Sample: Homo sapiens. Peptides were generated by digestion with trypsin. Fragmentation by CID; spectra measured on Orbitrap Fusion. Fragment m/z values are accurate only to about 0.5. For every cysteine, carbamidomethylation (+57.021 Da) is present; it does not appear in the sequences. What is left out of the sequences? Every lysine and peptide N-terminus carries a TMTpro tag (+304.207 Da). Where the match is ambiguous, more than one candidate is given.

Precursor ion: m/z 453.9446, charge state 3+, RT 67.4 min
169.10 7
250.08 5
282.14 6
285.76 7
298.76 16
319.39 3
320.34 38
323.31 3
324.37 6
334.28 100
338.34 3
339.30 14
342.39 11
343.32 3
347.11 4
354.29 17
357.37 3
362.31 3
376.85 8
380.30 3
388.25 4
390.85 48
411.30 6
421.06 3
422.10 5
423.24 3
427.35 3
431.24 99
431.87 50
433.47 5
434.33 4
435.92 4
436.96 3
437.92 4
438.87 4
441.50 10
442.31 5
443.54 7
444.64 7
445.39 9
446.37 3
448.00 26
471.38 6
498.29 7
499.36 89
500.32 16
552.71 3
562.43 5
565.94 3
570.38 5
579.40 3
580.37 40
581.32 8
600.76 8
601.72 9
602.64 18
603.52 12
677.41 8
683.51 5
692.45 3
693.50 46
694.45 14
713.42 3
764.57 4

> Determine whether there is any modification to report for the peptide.
The answer is no.

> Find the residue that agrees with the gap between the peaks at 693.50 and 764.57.
The residue matching the gap of 71.07 is alanine (A), residue mass 71.04.

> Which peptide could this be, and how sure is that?
GHPALEK - 95%

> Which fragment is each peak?
298.76 (b(3) 2+), 334.28 (a(1) or b(4) 2+), 362.31 (b(1)), 390.85 (b(5) 2+), 431.24 (y(5) 2+), 448.00 (parent-H2O 3+), 471.38 (a(2)), 499.36 (b(2)), 500.32 (b(2) isotope), 562.43 (y(2)-H2O), 580.37 (y(2)), 581.32 (y(2) isotope), 693.50 (y(3)), 694.45 (y(3) isotope), 764.57 (y(4))

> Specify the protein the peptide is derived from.
Intraflagellar transport protein 172 homolog (IFT172, Q9UG01), residues 732 to 738.

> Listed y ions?
y2, y3, y4 and y5.